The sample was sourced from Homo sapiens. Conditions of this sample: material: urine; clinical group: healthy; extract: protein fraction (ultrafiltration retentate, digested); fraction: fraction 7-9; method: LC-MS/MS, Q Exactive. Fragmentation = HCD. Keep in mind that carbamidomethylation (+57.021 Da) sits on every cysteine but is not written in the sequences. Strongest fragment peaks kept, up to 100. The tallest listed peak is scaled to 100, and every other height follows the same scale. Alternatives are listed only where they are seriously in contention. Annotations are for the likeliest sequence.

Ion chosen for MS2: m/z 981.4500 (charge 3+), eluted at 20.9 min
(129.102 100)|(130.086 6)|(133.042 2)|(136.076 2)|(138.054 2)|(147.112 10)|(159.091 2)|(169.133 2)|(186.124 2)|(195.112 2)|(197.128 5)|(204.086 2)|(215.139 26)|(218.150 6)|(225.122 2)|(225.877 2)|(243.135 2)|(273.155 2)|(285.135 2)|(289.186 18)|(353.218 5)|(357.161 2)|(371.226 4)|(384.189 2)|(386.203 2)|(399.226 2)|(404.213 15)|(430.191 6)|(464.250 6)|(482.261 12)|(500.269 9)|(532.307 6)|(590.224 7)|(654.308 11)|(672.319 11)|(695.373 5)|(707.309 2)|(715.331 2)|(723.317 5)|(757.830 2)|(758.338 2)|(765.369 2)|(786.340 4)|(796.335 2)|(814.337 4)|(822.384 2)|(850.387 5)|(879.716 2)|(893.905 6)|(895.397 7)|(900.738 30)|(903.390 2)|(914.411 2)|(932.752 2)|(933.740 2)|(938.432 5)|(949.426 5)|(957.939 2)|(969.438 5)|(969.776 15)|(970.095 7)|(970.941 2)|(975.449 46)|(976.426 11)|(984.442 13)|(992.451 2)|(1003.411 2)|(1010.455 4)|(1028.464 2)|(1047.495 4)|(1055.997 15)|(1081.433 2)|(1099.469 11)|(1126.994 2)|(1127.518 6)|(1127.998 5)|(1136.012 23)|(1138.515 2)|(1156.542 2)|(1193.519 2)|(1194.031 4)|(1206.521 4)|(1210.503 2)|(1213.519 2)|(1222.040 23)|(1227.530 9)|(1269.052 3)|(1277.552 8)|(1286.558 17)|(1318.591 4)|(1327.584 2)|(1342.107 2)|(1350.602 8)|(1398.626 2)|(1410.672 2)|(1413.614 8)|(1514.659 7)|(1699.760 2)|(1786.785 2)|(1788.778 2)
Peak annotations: 129.102 = y1-18, 130.086 = y1-17, 133.042 = C(cam) immonium, 136.076 = Y immonium, 147.112 = y1, 159.091 = W immonium, 169.133 = PV-28 internal, 186.124 = GK internal, 197.128 = PV internal, 215.139 = a2, 218.150 = y2, 225.122 = b2-18, 243.135 = b2, 273.155 = SGK internal, 289.186 = y3, 353.218 = b3-18, 357.161 = CPV internal, 371.226 = b3, 386.203 = y4-18, 404.213 = y4, 430.191 = KEGD internal, 482.261 = b4-18, 500.269 = b4, 532.307 = y5, 654.308 = b6-18, 672.319 = b6, 695.373 = y6, 707.309 = y11^2, 757.830 = y12^2, 758.338 = y12^2 isotope, 765.369 = b14^2, 814.337 = b7-18, 850.387 = y14^2, 893.905 = y15^2, 900.738 = y23^3, 938.432 = y24^3, 949.426 = y16-17^2, 957.939 = y16^2, 970.941 = b17-18^2, 975.449 = precursor-18^3, 984.442 = y8, 1010.455 = b9-18, 1028.464 = b9, 1047.495 = y18-17^2, 1055.997 = y18^2, 1099.469 = y9, 1126.994 = y19-18^2, 1136.012 = y19^2, 1138.515 = b10-18, 1156.542 = b10, 1193.519 = y20^2, 1210.503 = y10-17, 1213.519 = y21-17^2, 1222.040 = y21^2, 1227.530 = y10, 1277.552 = y22-18^2, 1286.558 = y22^2, 1318.591 = b22-18^2, 1327.584 = b22^2, 1342.107 = y23-17^2, 1350.602 = y23^2, 1398.626 = b24^2, 1410.672 = b13-18, 1413.614 = y11, 1514.659 = y12, 1699.760 = y14, 1786.785 = y15
Sequence: EIKEGDCPVQSGKTWQDCEYKDAAK
Confidence: 99%
PTMs: only the fixed ones
Formula: C124H192N34O45S2
Calculated monoisotopic mass: 2941.3222 Da
Source protein: Kininogen-1 (KNG1, P01042)
Location: 77-101
Measured neutral mass: 2941.328 Da